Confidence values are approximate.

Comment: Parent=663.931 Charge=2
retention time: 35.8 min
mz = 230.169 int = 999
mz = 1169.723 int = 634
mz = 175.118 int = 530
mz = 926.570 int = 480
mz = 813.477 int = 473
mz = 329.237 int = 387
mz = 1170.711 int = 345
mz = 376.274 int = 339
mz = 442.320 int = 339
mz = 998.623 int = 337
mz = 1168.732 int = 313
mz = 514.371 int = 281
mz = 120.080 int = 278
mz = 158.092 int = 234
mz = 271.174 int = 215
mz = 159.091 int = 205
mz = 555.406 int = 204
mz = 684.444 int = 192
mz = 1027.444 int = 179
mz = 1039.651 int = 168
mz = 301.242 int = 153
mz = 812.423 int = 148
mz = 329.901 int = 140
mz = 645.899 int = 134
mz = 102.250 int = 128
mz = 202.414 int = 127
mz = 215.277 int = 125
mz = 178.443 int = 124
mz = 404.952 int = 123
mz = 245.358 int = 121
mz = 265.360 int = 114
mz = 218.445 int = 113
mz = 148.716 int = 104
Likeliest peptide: (tmt)-VLLEELILR (99%)
PTMs: a TMT 6/10/11-plex tag on the N-terminus; Cleavages seen: 8 of 8; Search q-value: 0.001; Protein match: glucuronosyltransferase (UGT2A1, A0A8V0XIM9); Organism: Gallus gallus; Precursor neutral mass: 1325.847 Da; Order not fixed by the main ion series: none
What each peak is:
mz = 230.169 int = 999 ann = cleaved tag
mz = 1169.723 int = 634 ann = unassigned
mz = 175.118 int = 530 ann = y1
mz = 926.570 int = 480 ann = b6
mz = 813.477 int = 473 ann = b5
mz = 329.237 int = 387 ann = b1
mz = 1170.711 int = 345 ann = unassigned
mz = 376.274 int = 339 ann = unassigned
mz = 442.320 int = 339 ann = b2
mz = 998.623 int = 337 ann = y8
mz = 1168.732 int = 313 ann = unassigned
mz = 514.371 int = 281 ann = y4
mz = 120.080 int = 278 ann = unassigned
mz = 158.092 int = 234 ann = y1-NH3
mz = 271.174 int = 215 ann = y2-NH3
mz = 159.091 int = 205 ann = unassigned
mz = 555.406 int = 204 ann = b3
mz = 684.444 int = 192 ann = b4
mz = 1027.444 int = 179 ann = unassigned
mz = 1039.651 int = 168 ann = b7
mz = 301.242 int = 153 ann = a1
mz = 812.423 int = 148 ann = unassigned
mz = 329.901 int = 140 ann = unassigned
mz = 645.899 int = 134 ann = unassigned
mz = 102.250 int = 128 ann = unassigned
mz = 202.414 int = 127 ann = unassigned
mz = 215.277 int = 125 ann = unassigned
mz = 178.443 int = 124 ann = unassigned
mz = 404.952 int = 123 ann = unassigned
mz = 245.358 int = 121 ann = unassigned
mz = 265.360 int = 114 ann = unassigned
mz = 218.445 int = 113 ann = unassigned
mz = 148.716 int = 104 ann = unassigned

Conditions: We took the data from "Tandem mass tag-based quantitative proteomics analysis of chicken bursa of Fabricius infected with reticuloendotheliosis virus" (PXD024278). The biological source of the sample is Gallus gallus. The sample: strain: specific-pathogen-free chicken; material: bursa of Fabricius; fraction: 8. The digesting enzyme was trypsin. Peptides were fragmented with HCD and the spectra were recorded on Q Exactive Plus.